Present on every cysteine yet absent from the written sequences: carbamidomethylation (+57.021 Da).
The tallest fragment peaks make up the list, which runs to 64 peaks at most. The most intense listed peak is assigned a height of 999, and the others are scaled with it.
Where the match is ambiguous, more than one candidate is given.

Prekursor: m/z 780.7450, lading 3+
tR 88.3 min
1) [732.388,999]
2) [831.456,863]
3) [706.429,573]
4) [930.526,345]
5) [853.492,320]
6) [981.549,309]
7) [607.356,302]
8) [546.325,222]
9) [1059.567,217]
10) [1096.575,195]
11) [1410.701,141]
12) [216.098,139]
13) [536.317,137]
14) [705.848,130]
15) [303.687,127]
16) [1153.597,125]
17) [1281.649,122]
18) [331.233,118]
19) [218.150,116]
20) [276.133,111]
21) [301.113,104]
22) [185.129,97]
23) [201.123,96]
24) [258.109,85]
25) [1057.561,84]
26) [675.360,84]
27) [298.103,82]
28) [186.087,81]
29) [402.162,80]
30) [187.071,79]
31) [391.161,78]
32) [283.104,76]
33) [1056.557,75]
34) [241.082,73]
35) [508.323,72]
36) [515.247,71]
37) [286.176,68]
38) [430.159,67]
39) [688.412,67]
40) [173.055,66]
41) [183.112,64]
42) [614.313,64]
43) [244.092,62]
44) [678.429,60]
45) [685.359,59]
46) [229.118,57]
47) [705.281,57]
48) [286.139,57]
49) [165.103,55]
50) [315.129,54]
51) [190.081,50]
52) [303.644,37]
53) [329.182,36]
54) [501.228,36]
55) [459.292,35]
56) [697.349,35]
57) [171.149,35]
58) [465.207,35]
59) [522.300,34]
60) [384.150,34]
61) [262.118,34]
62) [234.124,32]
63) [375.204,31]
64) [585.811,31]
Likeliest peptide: ALTLHAVFQDGQEVVGESQIAK (confidence 0.99)
Modifications: none | Formula: C103H166N28O34 | Calculated mass: 2339.2121 Da | Intensity explained: 85% | Protein: Putative gluconeogenesis factor (IGS65_001805, A0AAX1K403) | Location: 130-151 | Neutral mass: 2339.213 Da | Order not fixed by the main ion series: A1-L2, L4-H5, A21-K22
Fragment matches: 173.055 -> int. DG, 185.129 -> b2+, 186.087 -> int. GQ, 187.071 -> int. GE, 201.123 -> y2-NH3+, 216.098 -> int. SQ, 218.150 -> y2+, 229.118 -> int. EV, 244.092 -> int. QD, 258.109 -> int. QE, 276.133 -> int. FQ, 286.139 -> int. VGE, 286.176 -> b3+, 301.113 -> int. QDG, 315.129 -> int. GQE, 329.182 -> y6-H2O++, 331.233 -> y3+, 375.204 -> int. VFQ, 391.161 -> int. FQD, 402.162 -> int. GESQ, 430.159 -> int. DGQE, 459.292 -> y4+, 508.323 -> a5+, 536.317 -> b5+, 546.325 -> y5+, 607.356 -> b6+, 614.313 -> y12-NH3++, 675.360 -> y6+, 678.429 -> a7+, 688.412 -> b7-H2O+, 705.848 -> b13++, 706.429 -> b7+, 732.388 -> y7+, 831.456 -> y8+, 853.492 -> b8+, 930.526 -> y9+, 981.549 -> b9+, 1059.567 -> y10+, 1096.575 -> b10+, 1153.597 -> b11+, 1281.649 -> b12+, 1410.701 -> b13+

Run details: The biological material was derived from Streptococcus mutans serotype C. Sample details: material: cytoplasmic membrane; medium: Terleckyj defined medium; genotype: wild type. Proteins were proteolysed with trypsin. Acquisition was done on Q Exactive HF.